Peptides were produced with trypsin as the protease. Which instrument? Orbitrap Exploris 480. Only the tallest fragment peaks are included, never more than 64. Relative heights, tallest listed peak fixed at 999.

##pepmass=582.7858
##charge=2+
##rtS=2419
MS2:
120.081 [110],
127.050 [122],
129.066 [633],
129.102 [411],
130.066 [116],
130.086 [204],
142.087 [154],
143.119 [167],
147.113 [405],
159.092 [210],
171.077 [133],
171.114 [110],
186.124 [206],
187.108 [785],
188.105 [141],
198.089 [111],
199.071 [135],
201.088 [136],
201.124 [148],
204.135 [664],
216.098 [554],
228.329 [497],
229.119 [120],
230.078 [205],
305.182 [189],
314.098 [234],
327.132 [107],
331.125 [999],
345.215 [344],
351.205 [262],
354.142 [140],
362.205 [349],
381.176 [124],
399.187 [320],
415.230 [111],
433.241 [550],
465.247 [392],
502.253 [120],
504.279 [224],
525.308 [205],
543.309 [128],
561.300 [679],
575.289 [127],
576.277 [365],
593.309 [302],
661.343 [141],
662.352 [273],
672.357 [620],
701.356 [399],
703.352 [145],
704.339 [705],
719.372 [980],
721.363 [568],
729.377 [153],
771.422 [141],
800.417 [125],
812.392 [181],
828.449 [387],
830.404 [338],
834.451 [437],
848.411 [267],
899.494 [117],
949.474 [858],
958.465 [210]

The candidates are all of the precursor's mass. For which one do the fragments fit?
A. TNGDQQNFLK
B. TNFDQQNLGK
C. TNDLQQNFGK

C
Matching the b and y ions to the spectrum gives 3 for A, 4 for B and 10 for C.

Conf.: firm, 99%
Marked peaks: 331.125 b(3)+, 949.474 y(8)+, 187.108 y(2)-NH3+, 704.339 y(6)-NH3+, 204.135 y(2)+, 721.363 y(6)+, 216.098 b(2)+, 834.451 y(7)+, 129.102 y(1)-H2O+, 147.113 y(1)+, 465.247 y(4)+, 576.277 y(5)-NH3+, 593.309 y(5)+, 351.205 y(3)+, 314.098 b(3)-NH3+, 186.124 y(2)-H2O+, 230.078 int(ND), 130.086 y(1)-NH3+, 201.124 int(DL-CO), 188.105 a(2)+, 199.071 b(2)-NH3+, 229.119 int(DL), 198.089 b(2)-H2O+, 120.081 immonium F